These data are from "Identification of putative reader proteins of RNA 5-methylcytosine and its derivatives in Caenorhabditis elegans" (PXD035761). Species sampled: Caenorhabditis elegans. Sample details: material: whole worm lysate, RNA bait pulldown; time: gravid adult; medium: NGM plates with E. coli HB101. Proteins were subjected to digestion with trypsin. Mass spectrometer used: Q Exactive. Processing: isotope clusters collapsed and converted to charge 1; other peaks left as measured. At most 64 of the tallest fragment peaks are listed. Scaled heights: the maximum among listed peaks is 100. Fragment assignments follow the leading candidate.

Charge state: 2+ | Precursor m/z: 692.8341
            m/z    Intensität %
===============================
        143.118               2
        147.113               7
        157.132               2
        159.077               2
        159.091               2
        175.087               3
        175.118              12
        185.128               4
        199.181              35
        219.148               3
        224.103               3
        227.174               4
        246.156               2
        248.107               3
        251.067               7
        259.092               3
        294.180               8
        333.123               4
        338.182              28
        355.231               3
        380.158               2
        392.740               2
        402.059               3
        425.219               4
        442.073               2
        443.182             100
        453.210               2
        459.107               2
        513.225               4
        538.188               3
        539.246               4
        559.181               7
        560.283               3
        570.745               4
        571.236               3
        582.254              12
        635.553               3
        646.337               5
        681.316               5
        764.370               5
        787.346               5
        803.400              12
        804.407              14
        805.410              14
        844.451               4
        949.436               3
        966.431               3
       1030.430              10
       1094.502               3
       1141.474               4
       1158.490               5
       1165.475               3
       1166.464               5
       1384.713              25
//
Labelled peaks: y1 +K = 147.113 | y2 +F = 294.180 | y3 +M = 425.219 | y7 = 787.346 | y9 +NE = 1030.430 | y10 +Q = 1158.490 | b2 +II = 227.174 | b3 +Q = 355.231 | y9-CH4SO = 966.431 | y10-H2O²⁺ = 570.745 | y10-NH3²⁺ = 571.236 | a2 = 199.181
Candidate peptides:
1. IIQNEGM(ox)SAMFK (confidence 95%)
2. IIQNEGMSAM(ox)FK (confidence 5%)
PTMs: oxidation on M7
Elemental formula: C59H97N15O19S2
Calculated mass: 1383.6527 Da
Matched intensity: 21%
Bonds covered: 6 of 11
Protein match: ADP/ATP translocase (ant-1.1, O45865)
Precursor neutral mass: 1383.654 Da
Order not shown by the fragments: N4-E5, G6-A9